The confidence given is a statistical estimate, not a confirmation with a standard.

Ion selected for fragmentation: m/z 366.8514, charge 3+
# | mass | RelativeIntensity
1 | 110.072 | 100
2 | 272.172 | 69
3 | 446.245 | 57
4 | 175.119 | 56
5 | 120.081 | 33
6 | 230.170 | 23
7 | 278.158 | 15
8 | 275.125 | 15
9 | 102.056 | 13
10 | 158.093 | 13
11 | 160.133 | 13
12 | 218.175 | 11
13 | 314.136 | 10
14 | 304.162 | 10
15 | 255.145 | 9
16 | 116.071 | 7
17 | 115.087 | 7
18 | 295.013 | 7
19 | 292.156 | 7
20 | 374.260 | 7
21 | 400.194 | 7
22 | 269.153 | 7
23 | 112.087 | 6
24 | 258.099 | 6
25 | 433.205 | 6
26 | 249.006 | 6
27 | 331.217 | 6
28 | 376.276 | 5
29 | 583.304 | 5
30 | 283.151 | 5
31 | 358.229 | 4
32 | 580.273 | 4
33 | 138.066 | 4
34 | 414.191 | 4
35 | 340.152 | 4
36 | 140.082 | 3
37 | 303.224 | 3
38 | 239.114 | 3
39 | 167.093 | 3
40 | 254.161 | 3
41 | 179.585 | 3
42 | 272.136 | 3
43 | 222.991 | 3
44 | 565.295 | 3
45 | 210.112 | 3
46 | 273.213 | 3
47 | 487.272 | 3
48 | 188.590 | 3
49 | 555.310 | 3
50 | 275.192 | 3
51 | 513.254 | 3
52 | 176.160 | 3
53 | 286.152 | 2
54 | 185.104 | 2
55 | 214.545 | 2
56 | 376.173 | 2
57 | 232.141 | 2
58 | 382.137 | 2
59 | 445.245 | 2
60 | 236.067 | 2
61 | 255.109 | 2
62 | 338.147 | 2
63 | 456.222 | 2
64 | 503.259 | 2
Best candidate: (+229.16)-TDHEDPR - fairly confident, 95%
PTMs: a TMT 6/10/11-plex tag on the N-terminus | Calculated mass: 1097.5304 Da | Mass error: +1.8 ppm | Backbone bonds with an ion: 5 of 6 | Source protein: Cartilage intermediate layer protein 1 (Cilp, Q66K08) | Protein positions: 862-868 | Measured neutral mass: 1097.532 Da | Order taken from the database: E4-D5
Fragment annotation: imm E 102.06 | imm H 110.07 | imm R-NH3 112.09 | y1-NH3 158.09 | y1 175.12 | tag ion 230.17 | y2-H2O 254.16 | y2-NH3 255.15 | y2 272.17 | b3-H2O++ 283.15 | b3++ 292.16 | a1 303.22 | b1 331.22 | internal DHE 382.14 | b5++ 414.19 | b2 446.25 | a3 555.31 | b3-H2O 565.30 | b3 583.30

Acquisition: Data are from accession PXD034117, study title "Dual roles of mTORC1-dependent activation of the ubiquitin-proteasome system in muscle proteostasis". Organism: Mus musculus. The sample: material: skeletal muscle. Protease: trypsin. The instrument used was Q Exactive HF.